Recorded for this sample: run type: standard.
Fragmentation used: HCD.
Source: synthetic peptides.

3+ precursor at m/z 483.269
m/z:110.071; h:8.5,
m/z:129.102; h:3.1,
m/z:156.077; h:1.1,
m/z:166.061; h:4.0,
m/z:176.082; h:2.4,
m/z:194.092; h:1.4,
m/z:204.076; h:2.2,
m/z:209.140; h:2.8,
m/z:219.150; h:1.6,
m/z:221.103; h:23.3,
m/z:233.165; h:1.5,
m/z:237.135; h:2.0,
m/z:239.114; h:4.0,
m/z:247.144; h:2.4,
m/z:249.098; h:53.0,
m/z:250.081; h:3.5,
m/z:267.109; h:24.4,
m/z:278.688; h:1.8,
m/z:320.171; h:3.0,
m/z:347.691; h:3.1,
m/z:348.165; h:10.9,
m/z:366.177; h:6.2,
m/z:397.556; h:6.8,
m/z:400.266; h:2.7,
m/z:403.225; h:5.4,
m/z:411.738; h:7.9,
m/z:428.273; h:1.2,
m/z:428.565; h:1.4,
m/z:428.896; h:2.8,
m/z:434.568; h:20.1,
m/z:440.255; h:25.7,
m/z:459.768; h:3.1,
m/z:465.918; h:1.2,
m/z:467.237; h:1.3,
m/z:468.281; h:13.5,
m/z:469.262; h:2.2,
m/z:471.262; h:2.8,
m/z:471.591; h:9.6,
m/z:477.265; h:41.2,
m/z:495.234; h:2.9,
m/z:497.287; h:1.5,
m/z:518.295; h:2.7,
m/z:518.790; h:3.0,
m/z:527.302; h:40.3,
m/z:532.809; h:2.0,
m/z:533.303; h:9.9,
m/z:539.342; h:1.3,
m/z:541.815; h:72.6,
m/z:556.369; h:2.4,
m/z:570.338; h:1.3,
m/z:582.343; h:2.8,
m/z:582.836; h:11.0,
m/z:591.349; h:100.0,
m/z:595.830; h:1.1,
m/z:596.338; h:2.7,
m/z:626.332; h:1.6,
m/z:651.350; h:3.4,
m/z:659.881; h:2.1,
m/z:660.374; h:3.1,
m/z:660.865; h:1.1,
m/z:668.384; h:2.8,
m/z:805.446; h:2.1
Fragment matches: 110.071 (imm. H) | 129.102 (y_1-H2O+) | 209.140 (internal HV-CO) | 219.150 (internal VF-CO) | 237.135 (internal HV) | 239.114 (a_2+) | 247.144 (internal VF) | 249.098 (b_2-H2O+) | 267.109 (b_2+) | 278.688 (y_4++) | 348.165 (b_3-H2O+) | 366.177 (b_3+) | 400.266 (y_3+) | 403.225 (y_6-NH3++) | 411.738 (y_6++) | 440.255 (y_10+++) | 459.768 (y_7-NH3++) | 468.281 (y_7++) | 477.265 (p-H2O+++) | 495.234 (b_4-H2O+) | 497.287 (internal HVFI) | 532.809 (y_8-H2O++) | 533.303 (y_8-NH3++) | 539.342 (y_4-NH3+) | 541.815 (y_8++) | 556.369 (y_4+) | 582.343 (y_9-H2O++) | 582.836 (y_9-NH3++) | 591.349 (y_9++) | 626.332 (b_5+) | 651.350 (b_10++) | 659.881 (y_10++) | 668.384 (y_5-NH3+) | 805.446 (y_6-NH3+)
First choice: EHVFIHERPRK
Estimated confidence: high, 99%
Chemical formula: C65H102N22O16
Calculated mass: 1446.7844 Da
Neutral mass: 1446.785 Da
Stretches of unproven order: H6-E7, P9-R10